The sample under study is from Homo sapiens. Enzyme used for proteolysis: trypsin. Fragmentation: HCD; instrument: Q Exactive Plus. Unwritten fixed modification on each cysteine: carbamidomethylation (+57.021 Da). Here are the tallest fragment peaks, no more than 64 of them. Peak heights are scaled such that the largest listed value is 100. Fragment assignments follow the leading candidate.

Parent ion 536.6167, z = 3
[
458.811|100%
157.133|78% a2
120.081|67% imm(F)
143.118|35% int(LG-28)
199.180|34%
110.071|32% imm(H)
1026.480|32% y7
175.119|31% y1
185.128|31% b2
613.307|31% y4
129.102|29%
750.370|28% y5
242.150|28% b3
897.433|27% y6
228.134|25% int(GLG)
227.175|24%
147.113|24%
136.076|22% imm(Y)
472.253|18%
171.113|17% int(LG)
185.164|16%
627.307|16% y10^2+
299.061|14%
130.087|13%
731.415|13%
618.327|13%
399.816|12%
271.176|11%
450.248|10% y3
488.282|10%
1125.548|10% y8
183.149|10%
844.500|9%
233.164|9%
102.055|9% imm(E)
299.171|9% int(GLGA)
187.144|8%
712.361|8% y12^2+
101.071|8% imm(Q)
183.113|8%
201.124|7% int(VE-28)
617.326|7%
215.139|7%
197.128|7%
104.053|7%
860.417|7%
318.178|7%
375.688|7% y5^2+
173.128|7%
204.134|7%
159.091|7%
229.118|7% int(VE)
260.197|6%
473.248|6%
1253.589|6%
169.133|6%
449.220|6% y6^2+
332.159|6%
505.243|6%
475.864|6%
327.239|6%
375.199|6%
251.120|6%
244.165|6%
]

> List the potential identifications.
ALGLGAVEFHYFQR
Est. probability: 99%
Also possible: nothing close